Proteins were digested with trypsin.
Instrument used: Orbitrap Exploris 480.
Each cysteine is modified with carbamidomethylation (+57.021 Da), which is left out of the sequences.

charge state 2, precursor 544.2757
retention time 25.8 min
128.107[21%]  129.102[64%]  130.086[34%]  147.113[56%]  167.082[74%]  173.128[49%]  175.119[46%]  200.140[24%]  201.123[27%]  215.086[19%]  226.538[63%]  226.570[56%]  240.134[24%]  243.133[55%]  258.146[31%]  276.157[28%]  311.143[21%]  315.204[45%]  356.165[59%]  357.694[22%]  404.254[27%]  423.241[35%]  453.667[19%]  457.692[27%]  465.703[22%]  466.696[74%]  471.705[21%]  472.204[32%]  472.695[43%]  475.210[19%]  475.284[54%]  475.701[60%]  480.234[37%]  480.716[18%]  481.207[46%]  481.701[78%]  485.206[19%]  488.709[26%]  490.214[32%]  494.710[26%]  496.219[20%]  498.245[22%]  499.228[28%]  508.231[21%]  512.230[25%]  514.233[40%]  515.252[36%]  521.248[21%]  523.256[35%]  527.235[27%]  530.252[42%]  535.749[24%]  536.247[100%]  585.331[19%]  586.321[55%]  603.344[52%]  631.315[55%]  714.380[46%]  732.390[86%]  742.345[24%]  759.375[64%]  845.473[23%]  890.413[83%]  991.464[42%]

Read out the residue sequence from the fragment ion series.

The neutral mass calculated from the precursor m/z 544.2757 and charge 2+ is 1086.537 Da.

With water plus a proton (19.018) as the starting point, the y ladder from the C-terminus reads:
y1 147.113: +128.095 = K
y2 276.157: +129.044 = E
y3 404.254: +128.097 = K
y4 475.284: +71.030 = A
y5 603.344: +128.060 = Q
y6 732.390: +129.046 = E
y7 845.473: +113.083 = L/I
MH+ exceeds the last y ion by 242.07, corresponding to a gap, left open

In the b series, reading runs from the N-terminus and begins at a proton (1.007):
b 356.165: +355.158 = a gap, left open
b 485.206: +129.041 = E

Combined: <gap 242.07>LEQAKEK. These steps give only the mass of each gap. Any L could be I.

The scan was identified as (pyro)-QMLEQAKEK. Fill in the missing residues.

242.07 = (pyro)-QM (calculated 242.073)
Its calculated mass is 1086.538 Da, and the precursor gives 1086.537.

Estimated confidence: confident, 99%
Peak labels:
y_1-H2O 129.10
y_1-NH3 130.09
y_1 147.11
a_2 215.09
y_2-H2O 258.15
y_2 276.16
b_3 356.17
y_6-H2O 2+ 357.69
y_3 404.25
y_7 2+ 423.24
y_4 475.28
b_4 485.21
y_5-H2O 585.33
y_5-NH3 586.32
y_5 603.34
y_6-H2O 714.38
y_6 732.39
y_7 845.47